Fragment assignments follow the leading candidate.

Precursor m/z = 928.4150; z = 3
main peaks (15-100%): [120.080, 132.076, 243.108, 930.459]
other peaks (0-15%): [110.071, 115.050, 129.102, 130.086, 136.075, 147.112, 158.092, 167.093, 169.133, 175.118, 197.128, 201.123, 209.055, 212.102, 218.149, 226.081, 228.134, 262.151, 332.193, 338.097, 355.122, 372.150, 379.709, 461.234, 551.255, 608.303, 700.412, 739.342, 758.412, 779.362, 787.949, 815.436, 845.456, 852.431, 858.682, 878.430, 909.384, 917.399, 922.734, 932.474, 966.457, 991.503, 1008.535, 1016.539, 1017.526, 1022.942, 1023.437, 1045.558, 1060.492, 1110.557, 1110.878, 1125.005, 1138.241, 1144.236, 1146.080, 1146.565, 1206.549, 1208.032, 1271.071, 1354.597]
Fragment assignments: 147.112 [y1], 218.149 [y2], 332.193 [y3], 461.234 [y4], 608.303 [y5], 739.342 [y6], 852.431 [y7], 966.457 [y8], 1354.597 [y11], 1060.492 [y17^2+], 1125.005 [y18^2+], 1206.549 [y19^2+], 1271.071 [y20^2+], 243.108 [b2], 372.150 [b3], 909.384 [b14^2+], 1022.942 [b16^2+], 129.102 [y1-H2O], 130.086 [y1-NH3], 201.123 [y2-NH3], 226.081 [b2-NH3], 355.122 [b3-NH3], 922.734 [parent-NH3^3+], 110.071 [immonium H], 120.080 [immonium F], 136.075 [immonium Y], 1023.437 [b16^2+ 13C]
Possible identities:
1. NQEYETLDH[Carbamidomethyl]LEC[Carbamidomethyl]DLNLMFENAK [0.20]
2. NQEYETLDHLE[Carbamidomethyl]C[Carbamidomethyl]DLNLMFENAK [0.05]
These differ only in where the modification sits.
Observed mass: 2782.223 Da

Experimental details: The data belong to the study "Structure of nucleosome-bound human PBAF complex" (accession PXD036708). The sample was obtained from Homo sapiens. PBAF (expressed in Expi293F cells) mixed 1:1 with acetylated nucleosome plus ADP-BeF3, cross-linked with DSS, acetone precipitated, reduced, alkylated, trypsin digested, C18 desalted; EASY-nLC, Q Exactive DDA, pLink2 analysis. Sample details: strain: Expi293F; material: purified recombinant PBAF complex bound to acetylated nucleosome; treatment: DSS cross-linking with ADP-BeF3. Proteins were cut into peptides with trypsin. These are HCD spectra acquired on Q Exactive.